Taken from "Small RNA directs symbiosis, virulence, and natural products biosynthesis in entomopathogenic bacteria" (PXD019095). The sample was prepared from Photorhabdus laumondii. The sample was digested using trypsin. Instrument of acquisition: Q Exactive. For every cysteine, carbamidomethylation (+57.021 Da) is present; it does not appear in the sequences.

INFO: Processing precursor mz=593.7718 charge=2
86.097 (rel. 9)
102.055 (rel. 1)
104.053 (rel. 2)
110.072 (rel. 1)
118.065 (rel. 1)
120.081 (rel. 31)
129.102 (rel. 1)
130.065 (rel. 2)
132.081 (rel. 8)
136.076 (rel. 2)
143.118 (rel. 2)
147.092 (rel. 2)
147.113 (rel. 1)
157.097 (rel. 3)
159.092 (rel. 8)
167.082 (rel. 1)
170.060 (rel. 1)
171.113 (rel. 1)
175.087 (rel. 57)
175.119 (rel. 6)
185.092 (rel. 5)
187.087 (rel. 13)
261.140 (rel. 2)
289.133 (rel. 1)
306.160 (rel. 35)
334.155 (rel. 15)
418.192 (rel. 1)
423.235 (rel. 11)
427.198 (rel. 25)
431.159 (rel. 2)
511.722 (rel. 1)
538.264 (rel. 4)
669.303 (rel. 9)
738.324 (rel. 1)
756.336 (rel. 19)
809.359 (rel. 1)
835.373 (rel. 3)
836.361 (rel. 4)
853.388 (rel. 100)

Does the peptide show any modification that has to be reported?
No modification to report.

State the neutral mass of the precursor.
Multiplying (m/z − 1.00728) by 2 gives a neutral mass of 1185.529 Da.

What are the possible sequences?
FWPSMDTFR (secure)

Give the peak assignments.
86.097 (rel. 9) unassigned
102.055 (rel. 1) unassigned
104.053 (rel. 2) imm M
110.072 (rel. 1) unassigned
118.065 (rel. 1) unassigned
120.081 (rel. 31) imm F
129.102 (rel. 1) unassigned
130.065 (rel. 2) unassigned
132.081 (rel. 8) unassigned
136.076 (rel. 2) unassigned
143.118 (rel. 2) unassigned
147.092 (rel. 2) unassigned
147.113 (rel. 1) unassigned
157.097 (rel. 3) int. PS-CO
159.092 (rel. 8) imm W
167.082 (rel. 1) int. PS-H2O
170.060 (rel. 1) unassigned
171.113 (rel. 1) unassigned
175.087 (rel. 57) unassigned
175.119 (rel. 6) y1
185.092 (rel. 5) int. PS
187.087 (rel. 13) unassigned
261.140 (rel. 2) unassigned
289.133 (rel. 1) unassigned
306.160 (rel. 35) a2
334.155 (rel. 15) b2
418.192 (rel. 1) y7-H2O 2+
423.235 (rel. 11) y3
427.198 (rel. 25) y7 2+
431.159 (rel. 2) int. PSMD
511.722 (rel. 1) y8-NH3 2+
538.264 (rel. 4) y4
669.303 (rel. 9) y5
738.324 (rel. 1) y6-H2O
756.336 (rel. 19) y6
809.359 (rel. 1) unassigned
835.373 (rel. 3) y7-H2O
836.361 (rel. 4) y7-NH3
853.388 (rel. 100) y7

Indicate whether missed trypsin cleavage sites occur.
There are none.

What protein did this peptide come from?
DNA gyrase subunit B (gyrB, A0A6L9JNQ7), residues 169 to 177 (not unique: other genes encoding it, 1).